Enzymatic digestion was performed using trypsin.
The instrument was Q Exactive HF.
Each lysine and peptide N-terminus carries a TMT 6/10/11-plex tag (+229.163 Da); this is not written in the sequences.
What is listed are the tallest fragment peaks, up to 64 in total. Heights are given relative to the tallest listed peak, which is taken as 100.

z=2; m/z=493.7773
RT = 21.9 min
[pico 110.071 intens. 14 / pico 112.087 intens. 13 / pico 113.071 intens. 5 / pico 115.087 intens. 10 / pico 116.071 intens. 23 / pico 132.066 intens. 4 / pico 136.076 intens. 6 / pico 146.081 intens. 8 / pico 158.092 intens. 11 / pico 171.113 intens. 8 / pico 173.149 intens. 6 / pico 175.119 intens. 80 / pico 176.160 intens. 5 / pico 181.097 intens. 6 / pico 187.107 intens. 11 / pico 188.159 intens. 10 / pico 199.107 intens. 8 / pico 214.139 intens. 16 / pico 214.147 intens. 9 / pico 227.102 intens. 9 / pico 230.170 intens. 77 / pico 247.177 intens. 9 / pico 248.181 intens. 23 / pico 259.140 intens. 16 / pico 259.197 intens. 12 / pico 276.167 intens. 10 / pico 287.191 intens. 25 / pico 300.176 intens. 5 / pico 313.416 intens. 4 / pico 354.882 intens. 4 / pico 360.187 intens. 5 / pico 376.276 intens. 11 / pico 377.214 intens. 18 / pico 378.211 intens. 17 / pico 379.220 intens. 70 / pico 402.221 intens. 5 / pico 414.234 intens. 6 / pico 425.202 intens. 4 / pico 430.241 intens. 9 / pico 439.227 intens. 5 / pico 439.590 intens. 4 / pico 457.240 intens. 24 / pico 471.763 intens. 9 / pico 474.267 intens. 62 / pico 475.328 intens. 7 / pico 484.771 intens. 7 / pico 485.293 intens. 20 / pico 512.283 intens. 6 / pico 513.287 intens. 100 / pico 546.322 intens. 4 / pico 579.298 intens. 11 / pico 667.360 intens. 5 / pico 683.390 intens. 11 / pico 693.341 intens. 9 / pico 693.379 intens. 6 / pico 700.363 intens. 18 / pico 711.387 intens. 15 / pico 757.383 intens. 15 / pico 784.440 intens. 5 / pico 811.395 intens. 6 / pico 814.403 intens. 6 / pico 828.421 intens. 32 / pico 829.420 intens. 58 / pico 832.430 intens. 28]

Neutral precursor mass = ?
985.540 Da. Working: subtract the proton mass 1.00728 from the m/z, then multiply by 2.

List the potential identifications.
GPEPTTR
Conf.: 0.99
Not ruled out: none found

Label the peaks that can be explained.
immonium R-NH3 (112.087) | y(1)-NH3 (158.092) | int(PT-CO) (171.113) | y(1) (175.119) | int(PT-H2O) (181.097) | int(PT) (199.107) | int(PE) (227.102) | whole tag (230.170) | y(2)-NH3 (259.140) | a(1) (259.197) | y(2) (276.167) | b(1) (287.191) | y(3)-NH3 (360.187) | y(3) (377.214) | int(PEPT) (425.202) | y(4)-NH3 (457.240) | y(4) (474.267) | precursor-H2O^2+ (484.771) | a(3) (485.293) | b(3) (513.287) | a(5) (683.390) | b(5)-H2O (693.379) | y(6) (700.363) | b(5) (711.387)

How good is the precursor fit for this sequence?
The m/z should be 493.7771 in theory, so the error is +0.5 ppm.

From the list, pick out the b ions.
b1, b3 and b5.

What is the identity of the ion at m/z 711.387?
m/z 711.387 is assigned as b(5), that is, the first 5 residues (GPEPT), charge 1+.

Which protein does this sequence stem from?
NADH dehydrogenase [ubiquinone] 1 beta subcomplex subunit 11, mitochondrial (NDUFB11, A0A9L0RT56), residues 48 to 54.